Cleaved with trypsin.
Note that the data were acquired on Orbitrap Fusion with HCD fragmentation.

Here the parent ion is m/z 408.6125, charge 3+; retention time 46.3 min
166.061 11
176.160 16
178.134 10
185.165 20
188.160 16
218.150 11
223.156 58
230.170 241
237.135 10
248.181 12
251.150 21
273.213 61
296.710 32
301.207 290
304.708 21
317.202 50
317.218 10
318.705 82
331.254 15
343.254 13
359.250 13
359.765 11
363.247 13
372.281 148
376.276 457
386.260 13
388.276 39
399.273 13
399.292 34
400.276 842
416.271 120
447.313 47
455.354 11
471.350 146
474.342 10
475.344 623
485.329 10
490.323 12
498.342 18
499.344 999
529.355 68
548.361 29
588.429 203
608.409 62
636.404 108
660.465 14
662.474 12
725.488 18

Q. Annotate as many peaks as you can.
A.
* 376.276 = y1 +K[TMT6plex]
* 475.344 = y2 +V
* 588.429 = y3 +I
* 725.488 = y4 +H
* 363.247 = y4^2+
* 301.207 = b1 +[TMT6plex]-A
* 400.276 = b2 +V
* 499.344 = b3 +V
* 636.404 = b4 +H
* 318.705 = b4^2+
* 359.250 = y1-NH3
* 273.213 = a1
* 372.281 = a2
* 471.350 = a3
* 608.409 = a4
* 223.156 = int HI-CO
* 237.135 = int VH
* 251.150 = int HI
* 230.170 = intact tag

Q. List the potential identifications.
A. [TMT6plex]-AVVHIVK[TMT6plex], probability 0.99

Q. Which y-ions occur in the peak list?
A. y1, y2, y3 and y4.

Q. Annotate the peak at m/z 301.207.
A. The ion b1 accounts for m/z 301.207: the first residue (A), charge 1+.

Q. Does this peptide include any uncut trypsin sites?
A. No, none.

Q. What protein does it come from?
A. Replication protein A 70 kDa DNA-binding subunit (RPA1, Q24492), residues 449 to 455.